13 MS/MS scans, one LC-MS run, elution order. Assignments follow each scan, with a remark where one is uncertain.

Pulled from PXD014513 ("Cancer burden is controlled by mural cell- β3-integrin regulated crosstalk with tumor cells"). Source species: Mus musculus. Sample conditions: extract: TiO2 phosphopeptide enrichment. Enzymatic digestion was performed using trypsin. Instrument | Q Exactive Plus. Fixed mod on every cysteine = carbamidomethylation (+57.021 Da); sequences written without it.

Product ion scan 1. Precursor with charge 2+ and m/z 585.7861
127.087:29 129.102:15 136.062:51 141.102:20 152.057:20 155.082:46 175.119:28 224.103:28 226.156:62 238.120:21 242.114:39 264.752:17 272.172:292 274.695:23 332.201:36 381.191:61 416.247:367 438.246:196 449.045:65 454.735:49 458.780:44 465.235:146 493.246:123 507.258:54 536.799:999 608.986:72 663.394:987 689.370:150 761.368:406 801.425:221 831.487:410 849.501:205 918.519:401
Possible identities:
  GPSPAPKPS[+79.9663]PR (prob. 95%)
PTMs: phosphorylation on S9
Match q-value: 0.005
Organism: Mus musculus
Precursor neutral mass: 1169.558 Da
Marked peaks:
- 175.119: y1
- 272.172: y2
- 761.368: y6
- 381.191: y6 2+
- 465.235: y8 2+
- 155.082: b2
- 242.114: b3
- 507.258: b6
- 438.246: y4-H3PO4
- 663.394: y6-H3PO4
- 332.201: y6-H3PO4 2+
- 831.487: y8-H3PO4
- 416.247: y8-H3PO4 2+
- 918.519: y9-H3PO4
- 224.103: b3-H2O
- 801.425: b9-H3PO4
- 127.087: a2
- 536.799: precursor-H3PO4 2+
- 226.156: int PK

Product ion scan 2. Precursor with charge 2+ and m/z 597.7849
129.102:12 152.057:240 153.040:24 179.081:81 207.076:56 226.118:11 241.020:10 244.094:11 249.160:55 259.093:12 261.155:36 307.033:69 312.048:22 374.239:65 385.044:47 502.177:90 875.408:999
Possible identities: unassigned
Precursor neutral mass: 1193.555 Da

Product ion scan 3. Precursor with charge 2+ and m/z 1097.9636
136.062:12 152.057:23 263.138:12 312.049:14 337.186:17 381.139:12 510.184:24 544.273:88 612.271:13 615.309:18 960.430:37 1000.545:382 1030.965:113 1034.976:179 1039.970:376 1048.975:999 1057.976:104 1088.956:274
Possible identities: none found
Precursor neutral mass: 2193.913 Da

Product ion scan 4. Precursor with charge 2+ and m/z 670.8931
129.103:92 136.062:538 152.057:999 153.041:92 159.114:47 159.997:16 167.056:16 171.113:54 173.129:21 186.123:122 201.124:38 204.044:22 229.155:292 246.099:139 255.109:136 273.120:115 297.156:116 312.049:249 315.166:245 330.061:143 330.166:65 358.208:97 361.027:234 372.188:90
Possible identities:
  LGGSAVISLEGKPL (prob. 55%)
Precursor neutral mass: 1339.772 Da
Marked peaks:
- 229.155: y2
- 171.113: b2
- 315.166: b4
- 297.156: b4-H2O

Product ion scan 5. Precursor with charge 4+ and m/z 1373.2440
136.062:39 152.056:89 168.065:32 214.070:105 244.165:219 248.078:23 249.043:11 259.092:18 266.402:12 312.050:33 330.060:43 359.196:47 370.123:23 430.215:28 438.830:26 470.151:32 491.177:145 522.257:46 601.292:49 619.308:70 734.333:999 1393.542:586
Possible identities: no peptide assigned
Precursor neutral mass: 5488.947 Da

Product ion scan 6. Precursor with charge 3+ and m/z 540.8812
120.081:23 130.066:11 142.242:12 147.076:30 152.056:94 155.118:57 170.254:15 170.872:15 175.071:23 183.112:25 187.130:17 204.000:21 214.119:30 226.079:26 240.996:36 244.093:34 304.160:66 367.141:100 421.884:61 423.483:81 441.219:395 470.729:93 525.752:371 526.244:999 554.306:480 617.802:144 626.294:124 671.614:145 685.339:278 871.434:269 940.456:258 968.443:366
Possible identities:
  SSS[+79.9663]IQS[+79.9663]WMLHER (prob. 80%)
  SS[+79.9663]SIQS[+79.9663]WMLHER (prob. 10%)
  S[+79.9663]SSIQS[+79.9663]WMLHER (prob. 10%)
These differ only in where the modification sits.
Precursor neutral mass: 1619.622 Da
Marked peaks (top candidate):
- 304.160: y2
- 441.219: y3
- 554.306: y4
- 685.339: y5
- 871.434: y6
- 175.071: b2
- 940.456: y7-H3PO4
- 470.729: y7-H3PO4 2+
- 244.093: b3-H3PO4
- 147.076: a2

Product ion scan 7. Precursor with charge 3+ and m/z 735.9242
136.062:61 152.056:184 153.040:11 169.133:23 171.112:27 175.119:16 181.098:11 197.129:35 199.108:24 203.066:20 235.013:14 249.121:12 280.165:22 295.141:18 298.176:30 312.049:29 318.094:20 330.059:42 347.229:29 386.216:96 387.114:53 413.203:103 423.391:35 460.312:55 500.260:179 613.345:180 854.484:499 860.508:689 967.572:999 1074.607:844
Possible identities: no peptide assigned
Precursor neutral mass: 2204.751 Da

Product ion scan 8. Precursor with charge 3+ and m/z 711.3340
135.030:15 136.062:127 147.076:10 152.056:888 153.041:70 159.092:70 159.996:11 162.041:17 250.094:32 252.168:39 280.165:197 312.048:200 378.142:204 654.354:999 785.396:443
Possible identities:
  S[+79.9663]PLLGPVSSGWGEMPSVHSK (prob. 60%)
Precursor neutral mass: 2130.980 Da
Marked peaks:
- 654.354: y6
- 785.396: y7
- 378.142: b3
- 280.165: b3-H3PO4
- 159.092: W immonium

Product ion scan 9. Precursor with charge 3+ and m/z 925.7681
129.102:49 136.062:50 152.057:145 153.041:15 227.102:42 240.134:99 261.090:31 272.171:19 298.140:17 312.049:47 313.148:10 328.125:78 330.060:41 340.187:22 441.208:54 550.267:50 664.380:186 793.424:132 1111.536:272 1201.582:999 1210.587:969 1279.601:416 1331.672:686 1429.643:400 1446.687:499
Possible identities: no confident match
Precursor neutral mass: 2774.282 Da

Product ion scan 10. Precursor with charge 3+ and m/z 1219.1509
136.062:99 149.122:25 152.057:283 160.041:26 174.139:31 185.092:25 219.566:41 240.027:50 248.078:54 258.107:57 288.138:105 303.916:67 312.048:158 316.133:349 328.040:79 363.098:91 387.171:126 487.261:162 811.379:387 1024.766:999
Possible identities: no reliable match
Precursor neutral mass: 3654.431 Da

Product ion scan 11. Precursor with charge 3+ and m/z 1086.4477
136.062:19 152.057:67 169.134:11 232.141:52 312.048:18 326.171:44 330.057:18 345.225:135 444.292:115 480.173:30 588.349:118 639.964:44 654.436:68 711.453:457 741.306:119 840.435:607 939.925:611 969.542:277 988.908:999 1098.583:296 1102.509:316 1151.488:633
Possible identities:
  TIGENDEVPVEPES[+79.9663]DS[+79.9663]GDEEEEGPIVLGR (prob. 85%)
PTMs: phosphorylation on S14 and phosphorylation on S16
Organism: Mus musculus
Precursor neutral mass: 3256.321 Da
Marked peaks:
- 232.141: y2
- 345.225: y3
- 444.292: y4
- 654.436: y6
- 711.453: y7
- 969.542: y9
- 1098.583: y10
- 988.908: y18-H3PO4 2+
- 1151.488: y21-H3PO4 2+
- 741.306: b7-H2O
- 326.171: int EVP

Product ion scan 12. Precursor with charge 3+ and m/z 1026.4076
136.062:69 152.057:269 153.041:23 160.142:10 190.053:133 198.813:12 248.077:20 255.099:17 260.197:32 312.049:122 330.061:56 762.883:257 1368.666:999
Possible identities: none found
Precursor neutral mass: 3076.201 Da

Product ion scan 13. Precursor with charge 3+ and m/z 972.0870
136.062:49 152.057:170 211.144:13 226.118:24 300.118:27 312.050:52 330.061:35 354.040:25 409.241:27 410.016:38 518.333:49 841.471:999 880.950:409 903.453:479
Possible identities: none found
Precursor neutral mass: 2913.239 Da